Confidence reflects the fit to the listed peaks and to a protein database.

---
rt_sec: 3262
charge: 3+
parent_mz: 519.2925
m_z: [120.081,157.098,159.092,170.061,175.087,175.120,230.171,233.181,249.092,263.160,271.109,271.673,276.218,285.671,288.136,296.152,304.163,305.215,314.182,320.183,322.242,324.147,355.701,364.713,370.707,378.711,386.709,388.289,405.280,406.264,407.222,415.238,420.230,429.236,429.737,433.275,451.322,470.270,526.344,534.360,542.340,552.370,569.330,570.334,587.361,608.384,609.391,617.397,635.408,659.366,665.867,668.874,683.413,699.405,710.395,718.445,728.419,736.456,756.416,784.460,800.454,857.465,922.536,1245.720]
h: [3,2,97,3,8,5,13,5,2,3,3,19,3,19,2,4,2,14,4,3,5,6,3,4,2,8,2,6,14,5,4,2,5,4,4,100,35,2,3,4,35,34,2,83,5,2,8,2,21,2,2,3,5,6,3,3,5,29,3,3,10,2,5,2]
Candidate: [TMTpro]-QHWTM[Oxidation]TK[TMTpro]
Probability correct: 0.99
Mods: a TMTpro tag on the N-terminus, oxidation on M5 and a TMTpro tag on K7
Monoisotopic mass: 1554.8474 Da
Matched intensity: 78%
Bond coverage: 6 of 6
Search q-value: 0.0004
Protein match: Transcription intermediary factor 1-beta (Trim28, Q62318)
Position in protein: 332-338
Identified fragments: {"159.09": "Imm-W", "249.09": "TM[Oxidation] internal", "285.67": "b2^2", "288.14": "WT internal", "296.15": "HW-CO internal", "305.22": "whole tag", "324.15": "HW internal", "378.71": "b3^2", "405.28": "a1", "420.23": "b4-H2O^2", "429.24": "b4^2", "429.74": "b4^2+i", "433.28": "b1", "451.32": "y1", "534.36": "y2-H2O", "542.34": "a2", "552.37": "y2", "570.33": "b2", "635.41": "y3-CH4SO", "699.41": "y3", "728.42": "a3", "736.46": "y4-CH4SO", "756.42": "b3", "800.45": "y4", "857.47": "b4", "922.54": "y5-CH4SO"}

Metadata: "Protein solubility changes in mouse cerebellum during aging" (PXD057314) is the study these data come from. The sample material stems from Mus musculus. Sample conditions: run type: fraction series; material: cerebellum; fraction: 20. Digested with trypsin. Mass spectrometer: Orbitrap Exploris 480. Fragmentation method: HCD.